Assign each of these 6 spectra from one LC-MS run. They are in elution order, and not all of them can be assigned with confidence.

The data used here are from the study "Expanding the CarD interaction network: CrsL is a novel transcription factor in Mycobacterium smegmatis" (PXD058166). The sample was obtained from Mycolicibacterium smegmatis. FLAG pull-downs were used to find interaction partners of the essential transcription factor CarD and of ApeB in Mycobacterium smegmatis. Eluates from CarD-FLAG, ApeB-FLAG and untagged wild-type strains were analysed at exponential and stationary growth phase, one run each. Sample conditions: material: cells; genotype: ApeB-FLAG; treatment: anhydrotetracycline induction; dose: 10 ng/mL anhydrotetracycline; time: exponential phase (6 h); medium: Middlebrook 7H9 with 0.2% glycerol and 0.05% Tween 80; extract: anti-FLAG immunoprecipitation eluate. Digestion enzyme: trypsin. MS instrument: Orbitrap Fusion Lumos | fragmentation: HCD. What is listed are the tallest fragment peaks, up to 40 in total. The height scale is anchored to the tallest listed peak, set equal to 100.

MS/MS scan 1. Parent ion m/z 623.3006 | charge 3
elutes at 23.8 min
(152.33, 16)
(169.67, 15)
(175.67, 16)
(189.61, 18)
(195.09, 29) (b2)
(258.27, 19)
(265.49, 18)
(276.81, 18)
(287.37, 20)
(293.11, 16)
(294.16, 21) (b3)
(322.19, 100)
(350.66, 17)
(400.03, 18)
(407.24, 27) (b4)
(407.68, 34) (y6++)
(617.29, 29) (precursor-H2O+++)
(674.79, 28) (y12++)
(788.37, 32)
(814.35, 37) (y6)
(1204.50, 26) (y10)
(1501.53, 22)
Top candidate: HGVILGSGGFEHNEQMR
Chance of being right: 0.90
Modifications: none; Theoretical neutral mass: 1866.8795 Da; Explained intensity: 40%; Cleavages seen: 6 of 16; Observed mass: 1866.880 Da; Order not shown by the fragments: H1-G2, G6-S7, G8-E11, H12-R17

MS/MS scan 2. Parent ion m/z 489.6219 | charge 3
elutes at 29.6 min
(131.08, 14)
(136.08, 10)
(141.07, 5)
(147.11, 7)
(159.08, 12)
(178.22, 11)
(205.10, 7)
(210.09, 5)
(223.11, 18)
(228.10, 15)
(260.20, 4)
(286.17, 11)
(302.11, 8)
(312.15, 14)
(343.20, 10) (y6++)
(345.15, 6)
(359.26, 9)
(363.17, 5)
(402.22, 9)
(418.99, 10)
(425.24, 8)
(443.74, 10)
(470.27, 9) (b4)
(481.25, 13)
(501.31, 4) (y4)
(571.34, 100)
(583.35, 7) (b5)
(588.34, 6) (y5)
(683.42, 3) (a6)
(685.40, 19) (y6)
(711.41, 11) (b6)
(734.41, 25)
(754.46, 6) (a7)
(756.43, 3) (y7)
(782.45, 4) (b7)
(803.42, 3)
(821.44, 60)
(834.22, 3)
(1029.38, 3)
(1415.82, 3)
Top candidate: RALELQAPSVVQR
Chance of being right: 0.90
Modifications: none; Theoretical neutral mass: 1465.8365 Da; Explained intensity: 17%; Cleavages seen: 6 of 12; Observed mass: 1465.844 Da; Order not shown by the fragments: R1-E4, V10-R13

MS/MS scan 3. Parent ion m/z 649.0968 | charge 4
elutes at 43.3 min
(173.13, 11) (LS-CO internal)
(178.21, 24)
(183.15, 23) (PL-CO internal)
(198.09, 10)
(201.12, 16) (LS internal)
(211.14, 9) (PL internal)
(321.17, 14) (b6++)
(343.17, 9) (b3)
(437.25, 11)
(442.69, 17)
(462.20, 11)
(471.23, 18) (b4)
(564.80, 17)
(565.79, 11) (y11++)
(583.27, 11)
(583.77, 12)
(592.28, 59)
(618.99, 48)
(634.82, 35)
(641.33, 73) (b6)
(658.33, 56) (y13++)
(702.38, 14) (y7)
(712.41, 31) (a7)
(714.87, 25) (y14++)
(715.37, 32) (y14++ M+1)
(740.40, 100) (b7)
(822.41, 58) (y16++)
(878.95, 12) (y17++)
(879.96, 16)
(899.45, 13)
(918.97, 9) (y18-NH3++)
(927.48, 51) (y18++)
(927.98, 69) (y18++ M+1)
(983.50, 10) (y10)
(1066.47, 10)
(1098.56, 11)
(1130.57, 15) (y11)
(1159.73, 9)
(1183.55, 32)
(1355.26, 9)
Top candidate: RADQLGVPLSQLGQFSGHGAQLSAR
Chance of being right: 0.90
Modifications: none; Theoretical neutral mass: 2592.3521 Da; Explained intensity: 65%; Cleavages seen: 11 of 24; Observed mass: 2592.358 Da; Order not shown by the fragments: R1-D3, L5-G6, S10-Q11, G13-Q14, S16-H18, G19-R25

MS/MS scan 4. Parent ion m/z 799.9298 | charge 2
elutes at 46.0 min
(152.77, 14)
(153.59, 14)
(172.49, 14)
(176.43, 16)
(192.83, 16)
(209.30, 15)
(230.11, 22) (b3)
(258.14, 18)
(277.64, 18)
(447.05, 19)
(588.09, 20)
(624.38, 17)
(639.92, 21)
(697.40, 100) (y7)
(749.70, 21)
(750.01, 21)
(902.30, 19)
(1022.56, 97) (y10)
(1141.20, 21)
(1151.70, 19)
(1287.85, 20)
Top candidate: TGAAYLPIDPSVPAAR
Chance of being right: 0.60
Observed mass: 1597.845 Da

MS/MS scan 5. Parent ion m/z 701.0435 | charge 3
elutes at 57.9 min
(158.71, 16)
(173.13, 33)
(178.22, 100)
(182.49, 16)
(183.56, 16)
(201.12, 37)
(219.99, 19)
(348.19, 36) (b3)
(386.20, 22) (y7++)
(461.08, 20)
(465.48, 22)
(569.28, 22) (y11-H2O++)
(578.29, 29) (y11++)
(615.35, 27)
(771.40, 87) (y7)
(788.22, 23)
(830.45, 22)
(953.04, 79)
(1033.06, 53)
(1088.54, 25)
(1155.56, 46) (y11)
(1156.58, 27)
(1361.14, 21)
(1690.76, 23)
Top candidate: YLALVATTLPGETPEDIAAR
Chance of being right: 0.60
Observed mass: 2100.109 Da

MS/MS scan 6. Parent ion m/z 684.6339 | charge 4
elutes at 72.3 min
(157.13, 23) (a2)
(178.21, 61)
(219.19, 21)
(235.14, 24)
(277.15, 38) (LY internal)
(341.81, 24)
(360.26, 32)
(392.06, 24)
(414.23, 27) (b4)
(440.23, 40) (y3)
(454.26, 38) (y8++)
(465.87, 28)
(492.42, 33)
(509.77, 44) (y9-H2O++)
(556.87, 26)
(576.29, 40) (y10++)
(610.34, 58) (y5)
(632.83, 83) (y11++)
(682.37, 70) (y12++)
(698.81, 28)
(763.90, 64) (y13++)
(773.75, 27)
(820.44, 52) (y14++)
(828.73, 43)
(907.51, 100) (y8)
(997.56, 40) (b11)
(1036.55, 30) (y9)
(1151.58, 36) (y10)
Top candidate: LATQIGSGLVGVLYVLDEPSIGLHQR
Chance of being right: 0.90
Modifications: none; Theoretical neutral mass: 2734.5018 Da; Explained intensity: 68%; Cleavages seen: 11 of 25; Observed mass: 2734.506 Da; Order not shown by the fragments: L1-Q4, I5-G11, P19-I21, G22-L23, H24-R26